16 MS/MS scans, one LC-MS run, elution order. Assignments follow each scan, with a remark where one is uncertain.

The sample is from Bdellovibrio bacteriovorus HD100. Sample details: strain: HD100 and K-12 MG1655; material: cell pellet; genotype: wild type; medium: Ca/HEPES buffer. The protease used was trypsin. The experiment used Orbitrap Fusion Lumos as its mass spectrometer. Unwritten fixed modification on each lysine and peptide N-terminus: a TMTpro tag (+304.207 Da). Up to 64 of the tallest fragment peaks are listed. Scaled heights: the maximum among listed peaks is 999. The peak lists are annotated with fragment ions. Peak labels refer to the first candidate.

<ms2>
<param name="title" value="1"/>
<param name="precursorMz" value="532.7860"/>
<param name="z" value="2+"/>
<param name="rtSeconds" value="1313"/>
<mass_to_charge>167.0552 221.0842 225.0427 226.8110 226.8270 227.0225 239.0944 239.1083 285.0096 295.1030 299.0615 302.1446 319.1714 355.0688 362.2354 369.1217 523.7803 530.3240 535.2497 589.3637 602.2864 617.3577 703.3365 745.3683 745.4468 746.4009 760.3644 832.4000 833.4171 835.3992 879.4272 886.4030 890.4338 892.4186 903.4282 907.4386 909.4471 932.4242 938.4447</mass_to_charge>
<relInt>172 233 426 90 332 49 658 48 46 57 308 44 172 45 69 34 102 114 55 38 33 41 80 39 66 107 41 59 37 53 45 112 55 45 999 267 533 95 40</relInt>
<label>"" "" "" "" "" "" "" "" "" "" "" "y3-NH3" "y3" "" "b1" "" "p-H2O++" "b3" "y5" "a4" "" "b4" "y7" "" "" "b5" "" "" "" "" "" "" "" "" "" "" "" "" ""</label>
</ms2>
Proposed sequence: GPASESGR, probability 90%
PTMs: only the fixed ones | Formula: C37[13C]7H74N12[15N]2O16 | Precursor mass error: -0.8 ppm | Matched intensity: 14% | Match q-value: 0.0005 | Taxon: Bdellovibrio bacteriovorus

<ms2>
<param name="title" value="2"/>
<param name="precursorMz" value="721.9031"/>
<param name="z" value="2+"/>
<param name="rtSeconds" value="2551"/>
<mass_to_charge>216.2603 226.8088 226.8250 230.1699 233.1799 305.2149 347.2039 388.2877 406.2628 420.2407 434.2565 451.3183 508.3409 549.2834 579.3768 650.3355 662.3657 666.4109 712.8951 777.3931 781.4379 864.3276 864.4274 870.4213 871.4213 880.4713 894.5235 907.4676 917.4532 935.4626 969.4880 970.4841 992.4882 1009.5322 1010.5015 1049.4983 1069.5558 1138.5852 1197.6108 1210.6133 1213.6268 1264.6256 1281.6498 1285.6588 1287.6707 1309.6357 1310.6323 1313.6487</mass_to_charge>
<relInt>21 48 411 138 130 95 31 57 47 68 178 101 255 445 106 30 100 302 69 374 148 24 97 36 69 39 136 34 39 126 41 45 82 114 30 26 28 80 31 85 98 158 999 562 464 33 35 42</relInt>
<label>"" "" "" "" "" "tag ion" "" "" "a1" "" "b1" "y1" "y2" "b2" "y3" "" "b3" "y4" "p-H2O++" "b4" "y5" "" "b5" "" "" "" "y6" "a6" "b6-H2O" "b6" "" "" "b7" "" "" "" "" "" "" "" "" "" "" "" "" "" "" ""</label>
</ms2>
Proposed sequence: EDIDSAGK, probability 99%
PTMs: only the fixed ones | Formula: C49[13C]14H105N11[15N]4O22 | Precursor mass error: +0.5 ppm | Matched intensity: 41% | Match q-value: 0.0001 | Taxon: Bdellovibrio bacteriovorus

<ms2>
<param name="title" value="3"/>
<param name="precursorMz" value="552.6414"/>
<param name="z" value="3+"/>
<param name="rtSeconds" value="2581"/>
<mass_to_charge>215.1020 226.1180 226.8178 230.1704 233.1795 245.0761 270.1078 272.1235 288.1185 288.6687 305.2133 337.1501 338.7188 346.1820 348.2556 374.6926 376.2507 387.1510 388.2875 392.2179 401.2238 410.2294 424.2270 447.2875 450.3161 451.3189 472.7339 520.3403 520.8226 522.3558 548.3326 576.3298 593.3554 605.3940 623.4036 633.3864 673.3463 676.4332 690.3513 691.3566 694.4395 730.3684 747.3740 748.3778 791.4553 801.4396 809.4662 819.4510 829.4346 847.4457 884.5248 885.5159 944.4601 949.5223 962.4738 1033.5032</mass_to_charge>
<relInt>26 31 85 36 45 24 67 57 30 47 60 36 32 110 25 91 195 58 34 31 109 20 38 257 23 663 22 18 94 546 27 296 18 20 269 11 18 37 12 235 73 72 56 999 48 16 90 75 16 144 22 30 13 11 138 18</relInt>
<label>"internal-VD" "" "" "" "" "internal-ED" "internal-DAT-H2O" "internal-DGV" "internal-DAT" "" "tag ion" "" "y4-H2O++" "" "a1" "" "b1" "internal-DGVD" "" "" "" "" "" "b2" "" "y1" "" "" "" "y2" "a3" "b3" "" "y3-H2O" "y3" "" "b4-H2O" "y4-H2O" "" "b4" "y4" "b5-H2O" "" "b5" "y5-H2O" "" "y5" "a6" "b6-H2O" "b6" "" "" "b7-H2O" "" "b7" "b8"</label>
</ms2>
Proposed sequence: AAEDGVDATAK, probability 99%
PTMs: only the fixed ones | Formula: C58[13C]14H120N14[15N]4O25 | Precursor mass error: +0.0 ppm | Matched intensity: 82% | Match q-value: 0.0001 | Taxon: Bdellovibrio bacteriovorus

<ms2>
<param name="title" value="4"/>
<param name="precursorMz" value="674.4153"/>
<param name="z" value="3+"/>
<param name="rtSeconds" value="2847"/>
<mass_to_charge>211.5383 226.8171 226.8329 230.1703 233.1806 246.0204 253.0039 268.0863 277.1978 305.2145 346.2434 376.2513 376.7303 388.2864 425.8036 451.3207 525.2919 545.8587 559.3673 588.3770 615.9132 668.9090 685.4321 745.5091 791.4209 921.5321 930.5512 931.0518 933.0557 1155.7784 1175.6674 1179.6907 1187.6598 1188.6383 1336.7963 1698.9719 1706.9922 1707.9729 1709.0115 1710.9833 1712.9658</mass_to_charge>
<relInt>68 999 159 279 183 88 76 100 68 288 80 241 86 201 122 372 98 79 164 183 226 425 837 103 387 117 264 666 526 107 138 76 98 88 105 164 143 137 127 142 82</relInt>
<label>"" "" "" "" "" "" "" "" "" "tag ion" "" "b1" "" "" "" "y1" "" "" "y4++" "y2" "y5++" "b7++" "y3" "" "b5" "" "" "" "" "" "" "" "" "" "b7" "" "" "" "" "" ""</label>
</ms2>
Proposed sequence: ASNVDLKPHK, probability 99%
PTMs: only the fixed ones | Formula: C72[13C]21H156N18[15N]6O24 | Precursor mass error: -0.5 ppm | Matched intensity: 36% | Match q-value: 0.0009 | Taxon: Bdellovibrio bacteriovorus

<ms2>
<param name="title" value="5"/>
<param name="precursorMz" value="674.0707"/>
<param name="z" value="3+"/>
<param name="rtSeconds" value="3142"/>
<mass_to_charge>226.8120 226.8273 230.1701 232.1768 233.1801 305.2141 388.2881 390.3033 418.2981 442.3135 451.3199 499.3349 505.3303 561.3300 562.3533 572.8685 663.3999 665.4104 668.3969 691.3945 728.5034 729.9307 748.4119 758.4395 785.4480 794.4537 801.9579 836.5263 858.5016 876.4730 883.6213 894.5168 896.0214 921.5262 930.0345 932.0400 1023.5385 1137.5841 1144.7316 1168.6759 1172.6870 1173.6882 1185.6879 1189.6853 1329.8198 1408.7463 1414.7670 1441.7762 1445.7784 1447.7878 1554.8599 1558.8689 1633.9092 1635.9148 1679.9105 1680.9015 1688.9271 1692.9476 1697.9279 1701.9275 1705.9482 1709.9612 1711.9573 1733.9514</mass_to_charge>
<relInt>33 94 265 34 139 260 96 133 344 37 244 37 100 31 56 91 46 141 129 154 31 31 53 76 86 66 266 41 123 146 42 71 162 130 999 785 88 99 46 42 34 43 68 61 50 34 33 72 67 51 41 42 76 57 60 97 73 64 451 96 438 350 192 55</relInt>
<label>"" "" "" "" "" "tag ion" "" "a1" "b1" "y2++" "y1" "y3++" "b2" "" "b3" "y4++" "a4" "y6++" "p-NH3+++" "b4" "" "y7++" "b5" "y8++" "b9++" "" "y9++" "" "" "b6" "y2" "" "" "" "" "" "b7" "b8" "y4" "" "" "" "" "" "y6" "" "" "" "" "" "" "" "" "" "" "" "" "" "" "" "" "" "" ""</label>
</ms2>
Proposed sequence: LSGEGQFNKK, probability 99%
PTMs: only the fixed ones | Formula: C72[13C]21H153N17[15N]6O25 | Precursor mass error: -1.6 ppm | Matched intensity: 33% | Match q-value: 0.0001 | Taxon: Bdellovibrio bacteriovorus

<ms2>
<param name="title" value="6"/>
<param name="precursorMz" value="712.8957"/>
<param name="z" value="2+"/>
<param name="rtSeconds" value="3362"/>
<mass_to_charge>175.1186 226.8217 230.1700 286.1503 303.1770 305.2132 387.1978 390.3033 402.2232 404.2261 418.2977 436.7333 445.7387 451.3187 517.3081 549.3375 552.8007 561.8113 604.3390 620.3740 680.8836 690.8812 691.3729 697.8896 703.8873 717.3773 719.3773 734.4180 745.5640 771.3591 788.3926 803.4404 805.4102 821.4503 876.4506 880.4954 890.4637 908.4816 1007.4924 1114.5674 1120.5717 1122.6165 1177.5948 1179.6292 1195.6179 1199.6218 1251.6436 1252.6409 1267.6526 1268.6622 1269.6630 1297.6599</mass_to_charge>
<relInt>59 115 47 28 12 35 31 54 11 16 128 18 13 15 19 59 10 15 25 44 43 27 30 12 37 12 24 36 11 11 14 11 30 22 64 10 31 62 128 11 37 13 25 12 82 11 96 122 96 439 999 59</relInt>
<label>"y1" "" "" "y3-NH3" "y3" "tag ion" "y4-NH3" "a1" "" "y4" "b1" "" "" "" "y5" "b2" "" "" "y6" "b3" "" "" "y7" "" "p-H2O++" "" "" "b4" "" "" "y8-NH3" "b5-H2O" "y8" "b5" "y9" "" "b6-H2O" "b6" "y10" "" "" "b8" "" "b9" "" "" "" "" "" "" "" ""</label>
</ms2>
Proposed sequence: LMANSSLTGAR, probability 99%
PTMs: only the fixed ones | Formula: C53[13C]7H106N16[15N]2O19S | Precursor mass error: -0.7 ppm | Matched intensity: 30% | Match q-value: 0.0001 | Taxon: Bdellovibrio bacteriovorus

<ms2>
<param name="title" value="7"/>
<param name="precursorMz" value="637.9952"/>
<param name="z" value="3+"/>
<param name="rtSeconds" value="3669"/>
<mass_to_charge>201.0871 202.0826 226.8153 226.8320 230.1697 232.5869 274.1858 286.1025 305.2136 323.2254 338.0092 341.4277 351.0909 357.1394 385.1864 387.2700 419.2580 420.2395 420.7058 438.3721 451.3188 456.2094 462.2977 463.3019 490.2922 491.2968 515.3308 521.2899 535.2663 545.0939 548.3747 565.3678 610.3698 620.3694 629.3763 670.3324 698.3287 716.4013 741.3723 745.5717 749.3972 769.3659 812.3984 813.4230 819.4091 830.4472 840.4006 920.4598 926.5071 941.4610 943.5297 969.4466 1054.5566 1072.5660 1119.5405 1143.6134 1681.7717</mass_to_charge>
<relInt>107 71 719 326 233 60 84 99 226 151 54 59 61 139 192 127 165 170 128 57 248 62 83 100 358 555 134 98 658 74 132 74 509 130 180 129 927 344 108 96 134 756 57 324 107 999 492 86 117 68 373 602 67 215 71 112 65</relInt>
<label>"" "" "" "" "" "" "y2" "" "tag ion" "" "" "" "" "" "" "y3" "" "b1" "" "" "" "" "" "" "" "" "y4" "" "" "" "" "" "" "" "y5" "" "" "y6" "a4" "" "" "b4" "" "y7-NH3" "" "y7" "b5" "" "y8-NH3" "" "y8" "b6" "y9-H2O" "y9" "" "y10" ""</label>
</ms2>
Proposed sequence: DSFDAELNSNQLVR, probability 50% or DSFADELNSNQLVR, probability 25% or something else, probability 25%

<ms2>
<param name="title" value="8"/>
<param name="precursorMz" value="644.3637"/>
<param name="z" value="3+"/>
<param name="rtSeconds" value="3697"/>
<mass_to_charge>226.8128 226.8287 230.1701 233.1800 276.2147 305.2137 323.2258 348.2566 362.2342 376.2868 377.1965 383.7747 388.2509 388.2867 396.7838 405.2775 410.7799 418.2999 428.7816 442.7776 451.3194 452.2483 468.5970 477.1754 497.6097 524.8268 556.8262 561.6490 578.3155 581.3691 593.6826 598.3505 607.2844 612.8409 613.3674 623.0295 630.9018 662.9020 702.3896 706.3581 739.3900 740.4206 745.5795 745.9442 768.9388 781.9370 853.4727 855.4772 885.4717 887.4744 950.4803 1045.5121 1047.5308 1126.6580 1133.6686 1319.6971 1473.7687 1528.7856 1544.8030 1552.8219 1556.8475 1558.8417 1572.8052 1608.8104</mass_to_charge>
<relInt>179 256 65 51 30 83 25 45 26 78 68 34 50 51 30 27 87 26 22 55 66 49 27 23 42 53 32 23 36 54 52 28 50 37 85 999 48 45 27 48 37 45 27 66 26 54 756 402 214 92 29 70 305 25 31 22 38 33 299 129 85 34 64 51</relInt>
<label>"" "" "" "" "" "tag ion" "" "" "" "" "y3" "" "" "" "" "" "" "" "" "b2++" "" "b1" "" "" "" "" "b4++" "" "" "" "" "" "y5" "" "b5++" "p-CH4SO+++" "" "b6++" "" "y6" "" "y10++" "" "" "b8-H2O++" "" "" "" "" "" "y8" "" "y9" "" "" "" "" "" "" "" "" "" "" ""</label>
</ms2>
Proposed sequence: M(ox)KPMIVTEMAR, probability 90%
PTMs: oxidation on M1 | Formula: C71[13C]14H149N17[15N]4O22S3 | Precursor mass error: -0.3 ppm | Matched intensity: 32% | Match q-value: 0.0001 | Taxon: Bdellovibrio bacteriovorus

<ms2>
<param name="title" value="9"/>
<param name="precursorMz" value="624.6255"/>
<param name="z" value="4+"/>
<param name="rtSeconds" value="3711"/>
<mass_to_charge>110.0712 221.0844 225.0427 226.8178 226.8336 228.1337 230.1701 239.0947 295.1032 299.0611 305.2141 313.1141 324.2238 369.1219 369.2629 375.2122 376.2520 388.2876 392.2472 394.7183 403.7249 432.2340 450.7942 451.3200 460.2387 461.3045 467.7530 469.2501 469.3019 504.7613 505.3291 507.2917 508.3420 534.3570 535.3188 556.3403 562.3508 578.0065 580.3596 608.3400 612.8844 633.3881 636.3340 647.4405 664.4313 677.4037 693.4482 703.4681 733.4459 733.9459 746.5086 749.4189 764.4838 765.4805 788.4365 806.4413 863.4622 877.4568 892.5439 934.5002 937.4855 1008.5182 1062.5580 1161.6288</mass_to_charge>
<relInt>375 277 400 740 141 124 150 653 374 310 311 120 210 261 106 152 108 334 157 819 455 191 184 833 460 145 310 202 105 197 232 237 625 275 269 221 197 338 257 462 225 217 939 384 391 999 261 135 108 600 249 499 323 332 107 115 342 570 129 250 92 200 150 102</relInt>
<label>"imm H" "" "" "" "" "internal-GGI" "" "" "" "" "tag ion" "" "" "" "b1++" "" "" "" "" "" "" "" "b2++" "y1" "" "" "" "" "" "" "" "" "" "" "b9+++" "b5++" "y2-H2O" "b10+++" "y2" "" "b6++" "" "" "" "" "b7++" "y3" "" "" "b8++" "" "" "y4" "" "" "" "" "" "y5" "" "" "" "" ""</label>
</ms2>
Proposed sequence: KYPGGIELHQALEK, probability 99%
PTMs: only the fixed ones | Formula: C96[13C]21H190N22[15N]6O30 | Precursor mass error: -0.0 ppm | Matched intensity: 29% | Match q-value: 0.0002 | Taxon: Bdellovibrio bacteriovorus
Another precursor seems to contribute: VGM(ox)PTMAVTGVGK (3+), giving b2 461.3045, y2 508.3420, b3 608.3400, y4 664.4313, y5 765.4805, b5 806.4413, b6 937.4855, b7 1008.5182

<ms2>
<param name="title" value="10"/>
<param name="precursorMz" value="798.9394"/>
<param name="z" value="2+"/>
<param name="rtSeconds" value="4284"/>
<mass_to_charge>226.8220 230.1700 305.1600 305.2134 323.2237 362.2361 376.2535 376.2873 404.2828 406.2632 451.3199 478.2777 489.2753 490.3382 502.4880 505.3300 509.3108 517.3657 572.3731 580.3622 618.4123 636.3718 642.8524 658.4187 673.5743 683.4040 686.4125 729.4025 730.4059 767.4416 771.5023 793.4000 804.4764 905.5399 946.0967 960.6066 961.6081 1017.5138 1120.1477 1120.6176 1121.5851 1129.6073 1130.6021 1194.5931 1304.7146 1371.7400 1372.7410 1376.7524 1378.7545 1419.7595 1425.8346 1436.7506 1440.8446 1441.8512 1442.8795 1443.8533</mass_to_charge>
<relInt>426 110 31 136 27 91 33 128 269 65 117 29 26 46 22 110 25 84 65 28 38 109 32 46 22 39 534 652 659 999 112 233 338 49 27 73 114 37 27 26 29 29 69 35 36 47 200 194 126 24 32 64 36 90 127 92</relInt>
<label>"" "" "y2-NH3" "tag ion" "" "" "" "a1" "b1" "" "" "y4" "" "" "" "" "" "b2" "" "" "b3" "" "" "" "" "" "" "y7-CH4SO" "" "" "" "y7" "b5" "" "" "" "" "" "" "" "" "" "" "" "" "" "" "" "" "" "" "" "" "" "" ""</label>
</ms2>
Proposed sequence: VLTADPAM(ox)GVFR, probability 90%
PTMs: oxidation on M8 | Formula: C65[13C]7H118N16[15N]2O20S | Precursor mass error: -1.5 ppm | Matched intensity: 27% | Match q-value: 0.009 | Taxon: Bdellovibrio bacteriovorus

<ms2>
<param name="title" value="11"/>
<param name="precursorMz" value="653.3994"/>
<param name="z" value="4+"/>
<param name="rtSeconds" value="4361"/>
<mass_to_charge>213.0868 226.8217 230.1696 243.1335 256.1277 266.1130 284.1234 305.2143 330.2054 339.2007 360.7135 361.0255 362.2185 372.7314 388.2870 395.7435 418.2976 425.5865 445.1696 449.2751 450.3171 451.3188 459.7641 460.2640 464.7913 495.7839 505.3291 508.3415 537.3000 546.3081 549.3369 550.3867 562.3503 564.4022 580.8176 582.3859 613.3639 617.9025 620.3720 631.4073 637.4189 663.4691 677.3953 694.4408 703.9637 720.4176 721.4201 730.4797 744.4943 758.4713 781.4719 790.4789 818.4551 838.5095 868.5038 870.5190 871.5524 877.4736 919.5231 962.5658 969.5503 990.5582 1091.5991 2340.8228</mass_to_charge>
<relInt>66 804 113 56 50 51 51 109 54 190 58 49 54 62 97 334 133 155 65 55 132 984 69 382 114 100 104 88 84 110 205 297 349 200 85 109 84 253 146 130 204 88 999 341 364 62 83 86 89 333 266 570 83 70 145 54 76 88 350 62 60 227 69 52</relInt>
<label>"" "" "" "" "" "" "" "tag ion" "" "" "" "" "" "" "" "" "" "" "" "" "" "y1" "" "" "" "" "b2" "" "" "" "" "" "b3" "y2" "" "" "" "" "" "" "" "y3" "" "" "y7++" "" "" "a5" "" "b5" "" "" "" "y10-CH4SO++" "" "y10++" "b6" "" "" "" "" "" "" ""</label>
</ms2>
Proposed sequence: TVGPVLGM(ox)EPDKVVLK, probability 99%
PTMs: oxidation on M8 | Formula: C100[13C]21H207N21[15N]6O32S | Precursor mass error: +1.4 ppm | Matched intensity: 25% | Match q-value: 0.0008 | Taxon: Bdellovibrio bacteriovorus
Another precursor seems to contribute: LMAGLEATSSGSVK (3+), giving b2 549.3369, y2 550.3867, b3 620.3720, y3 637.4189, b4 677.3953, y4 694.4408, y5 781.4719, b5 790.4789, y6 868.5038, b6 919.5231, y7 969.5503, b7 990.5582, b8 1091.5991

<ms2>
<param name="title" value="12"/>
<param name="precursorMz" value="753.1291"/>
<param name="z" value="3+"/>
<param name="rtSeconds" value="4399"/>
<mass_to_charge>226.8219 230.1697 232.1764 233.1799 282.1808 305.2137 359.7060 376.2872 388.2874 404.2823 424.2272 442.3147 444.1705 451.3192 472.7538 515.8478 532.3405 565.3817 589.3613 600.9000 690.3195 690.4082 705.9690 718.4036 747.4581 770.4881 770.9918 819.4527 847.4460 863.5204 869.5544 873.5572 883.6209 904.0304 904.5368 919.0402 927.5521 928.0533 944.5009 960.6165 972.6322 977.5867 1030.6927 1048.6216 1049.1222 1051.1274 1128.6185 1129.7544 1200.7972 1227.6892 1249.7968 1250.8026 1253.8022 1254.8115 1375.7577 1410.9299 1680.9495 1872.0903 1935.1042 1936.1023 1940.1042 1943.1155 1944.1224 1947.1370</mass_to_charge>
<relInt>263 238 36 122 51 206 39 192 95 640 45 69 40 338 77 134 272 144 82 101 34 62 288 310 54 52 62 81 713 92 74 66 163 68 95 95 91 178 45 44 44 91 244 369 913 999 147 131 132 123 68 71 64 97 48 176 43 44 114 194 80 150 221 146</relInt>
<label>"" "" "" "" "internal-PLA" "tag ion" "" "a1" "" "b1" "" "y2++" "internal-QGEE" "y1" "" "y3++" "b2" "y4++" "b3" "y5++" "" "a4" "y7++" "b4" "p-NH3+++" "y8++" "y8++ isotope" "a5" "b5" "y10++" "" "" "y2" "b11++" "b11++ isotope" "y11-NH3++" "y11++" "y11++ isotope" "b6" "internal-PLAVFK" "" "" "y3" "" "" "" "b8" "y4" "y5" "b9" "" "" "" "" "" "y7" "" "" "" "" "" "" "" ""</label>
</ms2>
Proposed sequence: VQGEEPLAVFKK, probability 99%
PTMs: only the fixed ones | Formula: C86[13C]21H176N18[15N]6O27 | Precursor mass error: -0.4 ppm | Matched intensity: 54% | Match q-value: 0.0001 | Taxon: Bdellovibrio bacteriovorus

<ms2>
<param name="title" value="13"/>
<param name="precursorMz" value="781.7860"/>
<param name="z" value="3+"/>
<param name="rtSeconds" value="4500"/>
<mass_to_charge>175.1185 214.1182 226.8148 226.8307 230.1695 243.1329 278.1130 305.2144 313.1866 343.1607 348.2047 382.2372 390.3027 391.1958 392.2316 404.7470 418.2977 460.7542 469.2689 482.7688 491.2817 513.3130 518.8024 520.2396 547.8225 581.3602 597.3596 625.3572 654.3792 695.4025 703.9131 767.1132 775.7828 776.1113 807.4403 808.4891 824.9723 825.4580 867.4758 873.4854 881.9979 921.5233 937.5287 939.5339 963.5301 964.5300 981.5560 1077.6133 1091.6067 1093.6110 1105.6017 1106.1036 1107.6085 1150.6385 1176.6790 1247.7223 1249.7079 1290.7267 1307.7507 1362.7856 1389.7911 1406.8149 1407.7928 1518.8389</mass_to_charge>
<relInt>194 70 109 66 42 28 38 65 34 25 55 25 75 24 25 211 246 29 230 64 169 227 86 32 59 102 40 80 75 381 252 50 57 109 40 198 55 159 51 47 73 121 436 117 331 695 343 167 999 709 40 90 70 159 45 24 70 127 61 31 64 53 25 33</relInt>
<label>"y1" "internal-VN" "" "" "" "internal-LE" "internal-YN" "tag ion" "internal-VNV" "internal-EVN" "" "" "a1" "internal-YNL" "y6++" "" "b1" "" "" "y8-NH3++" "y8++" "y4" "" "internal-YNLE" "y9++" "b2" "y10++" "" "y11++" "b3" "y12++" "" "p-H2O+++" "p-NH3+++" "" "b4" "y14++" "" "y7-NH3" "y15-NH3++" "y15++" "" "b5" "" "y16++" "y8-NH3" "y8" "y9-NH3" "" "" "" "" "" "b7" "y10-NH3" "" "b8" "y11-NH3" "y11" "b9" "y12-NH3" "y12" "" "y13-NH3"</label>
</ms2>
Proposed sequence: IYNLEVNVIPTNRPIQR, probability 99%
PTMs: only the fixed ones | Formula: C99[13C]7H176N28[15N]2O29 | Precursor mass error: -1.4 ppm | Matched intensity: 62% | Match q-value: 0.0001 | Taxon: Bdellovibrio bacteriovorus

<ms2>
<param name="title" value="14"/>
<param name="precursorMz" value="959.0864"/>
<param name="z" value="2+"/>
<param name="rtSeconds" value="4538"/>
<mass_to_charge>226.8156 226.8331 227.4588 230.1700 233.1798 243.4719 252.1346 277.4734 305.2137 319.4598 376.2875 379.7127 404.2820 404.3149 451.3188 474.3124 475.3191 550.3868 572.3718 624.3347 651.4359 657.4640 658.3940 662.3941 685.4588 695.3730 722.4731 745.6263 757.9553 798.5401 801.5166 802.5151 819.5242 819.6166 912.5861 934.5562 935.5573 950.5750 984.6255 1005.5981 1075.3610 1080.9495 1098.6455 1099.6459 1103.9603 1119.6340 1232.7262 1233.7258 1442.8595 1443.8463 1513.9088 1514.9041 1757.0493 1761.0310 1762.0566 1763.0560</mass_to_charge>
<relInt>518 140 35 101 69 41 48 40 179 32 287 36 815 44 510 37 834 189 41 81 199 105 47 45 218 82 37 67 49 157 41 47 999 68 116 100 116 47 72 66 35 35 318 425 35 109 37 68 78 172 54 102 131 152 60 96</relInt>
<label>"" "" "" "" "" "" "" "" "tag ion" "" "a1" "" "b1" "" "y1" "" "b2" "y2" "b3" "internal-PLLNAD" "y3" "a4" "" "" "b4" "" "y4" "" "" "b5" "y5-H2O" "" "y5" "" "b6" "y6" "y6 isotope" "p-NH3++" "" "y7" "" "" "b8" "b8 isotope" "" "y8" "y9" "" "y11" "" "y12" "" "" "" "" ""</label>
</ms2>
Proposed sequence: VAPLLNADPATVK, probability 99%
PTMs: only the fixed ones | Formula: C75[13C]14H151N17[15N]4O24 | Precursor mass error: -0.5 ppm | Matched intensity: 71% | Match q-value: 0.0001 | Taxon: Bdellovibrio bacteriovorus

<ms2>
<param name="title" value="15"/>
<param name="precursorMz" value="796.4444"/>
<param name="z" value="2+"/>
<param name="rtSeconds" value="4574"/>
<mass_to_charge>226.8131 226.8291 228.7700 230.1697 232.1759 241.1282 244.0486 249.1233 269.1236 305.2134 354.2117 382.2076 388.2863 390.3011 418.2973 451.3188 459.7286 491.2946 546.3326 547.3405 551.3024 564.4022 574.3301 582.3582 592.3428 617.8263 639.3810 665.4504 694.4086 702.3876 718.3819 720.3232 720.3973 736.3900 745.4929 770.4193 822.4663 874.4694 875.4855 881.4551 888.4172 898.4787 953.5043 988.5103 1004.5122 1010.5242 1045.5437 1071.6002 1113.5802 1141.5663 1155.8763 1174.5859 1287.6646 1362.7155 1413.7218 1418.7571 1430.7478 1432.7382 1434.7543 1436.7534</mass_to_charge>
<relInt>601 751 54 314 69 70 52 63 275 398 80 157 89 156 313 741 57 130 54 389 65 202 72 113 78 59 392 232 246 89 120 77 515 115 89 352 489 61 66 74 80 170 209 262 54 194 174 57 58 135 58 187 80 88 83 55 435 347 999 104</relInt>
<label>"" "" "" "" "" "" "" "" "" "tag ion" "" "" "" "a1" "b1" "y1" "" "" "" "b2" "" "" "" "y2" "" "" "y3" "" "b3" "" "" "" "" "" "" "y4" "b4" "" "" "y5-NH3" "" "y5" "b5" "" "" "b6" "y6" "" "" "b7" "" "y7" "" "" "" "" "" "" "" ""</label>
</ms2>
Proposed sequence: LEFQMGMK, probability 99%
PTMs: only the fixed ones | Formula: C59[13C]14H120N12[15N]4O18S2 | Precursor mass error: -1.0 ppm | Matched intensity: 39% | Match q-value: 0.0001 | Taxon: Bdellovibrio bacteriovorus

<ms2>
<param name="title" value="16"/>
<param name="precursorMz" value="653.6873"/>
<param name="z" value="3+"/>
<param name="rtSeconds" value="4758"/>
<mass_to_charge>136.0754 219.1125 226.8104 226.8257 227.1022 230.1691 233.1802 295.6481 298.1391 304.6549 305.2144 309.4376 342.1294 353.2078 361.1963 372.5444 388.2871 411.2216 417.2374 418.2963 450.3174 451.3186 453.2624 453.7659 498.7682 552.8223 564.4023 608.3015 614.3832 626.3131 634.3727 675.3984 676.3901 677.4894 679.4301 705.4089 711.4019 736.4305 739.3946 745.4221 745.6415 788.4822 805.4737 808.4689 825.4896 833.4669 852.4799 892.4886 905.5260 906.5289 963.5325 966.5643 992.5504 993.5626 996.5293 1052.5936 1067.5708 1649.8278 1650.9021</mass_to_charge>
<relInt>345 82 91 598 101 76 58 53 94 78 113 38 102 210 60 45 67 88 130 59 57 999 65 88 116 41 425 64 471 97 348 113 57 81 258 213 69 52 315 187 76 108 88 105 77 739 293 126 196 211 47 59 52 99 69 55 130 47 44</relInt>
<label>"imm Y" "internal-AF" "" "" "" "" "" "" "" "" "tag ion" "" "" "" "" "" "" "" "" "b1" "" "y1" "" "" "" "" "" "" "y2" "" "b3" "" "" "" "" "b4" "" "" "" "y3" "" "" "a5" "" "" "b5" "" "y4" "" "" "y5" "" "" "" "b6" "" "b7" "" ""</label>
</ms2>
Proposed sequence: LSEAQYAFMYK, probability 99%
PTMs: only the fixed ones | Formula: C79[13C]14H141N15[15N]4O24S | Precursor mass error: -3.5 ppm | Matched intensity: 44% | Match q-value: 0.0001 | Taxon: Bdellovibrio bacteriovorus
Another precursor seems to contribute: M(ox)SSLLISPEDLK (3+), giving y2 564.4023, b3 626.3131, y3 679.4301, b4 739.3946, y4 808.4689, b5 852.4799, y5 905.5260, y6 992.5504, b7 1052.5936